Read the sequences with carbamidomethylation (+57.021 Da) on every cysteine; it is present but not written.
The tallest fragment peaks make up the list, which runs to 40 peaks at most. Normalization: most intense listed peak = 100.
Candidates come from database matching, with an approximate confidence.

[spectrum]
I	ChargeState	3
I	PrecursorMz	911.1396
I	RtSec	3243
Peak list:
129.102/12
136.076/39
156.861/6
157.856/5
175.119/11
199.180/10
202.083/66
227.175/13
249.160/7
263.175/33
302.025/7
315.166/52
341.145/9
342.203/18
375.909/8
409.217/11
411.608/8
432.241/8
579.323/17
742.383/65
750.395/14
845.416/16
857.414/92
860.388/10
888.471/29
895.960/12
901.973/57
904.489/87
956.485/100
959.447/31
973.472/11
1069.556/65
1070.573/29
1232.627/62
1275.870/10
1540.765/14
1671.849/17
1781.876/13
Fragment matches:
y1	175.119
y3	409.217
y5	579.323
y6	742.383
y7	857.414
y8	956.485
y9	1069.556
y10	1232.627
y14	1671.849
b2	202.083
b3	315.166
b13 2+	750.395
b15 2+	888.471
internal LL-CO	199.180
internal LL	227.175
internal PDQ	341.145
immonium Y	136.076
Shortlist:
1. SNLLLNYKNPDQVYLVDYGLAYR - 99%
Modified residues: none; Formula: C126H191N31O37; Calculated mass: 2730.4017 Da; Mass error: -1.7 ppm; Bond coverage: 11 of 22; Protein match: Serine/threonine-protein kinase VRK1 (VRK1, Q99986); Taxon: Homo sapiens; Neutral mass: 2730.397 Da; Residues whose order the peaks leave open: S1-N2, L4-N9, P10-V13, G19-L20, A21-Y22

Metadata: Source species: Homo sapiens. Fragmented using HCD.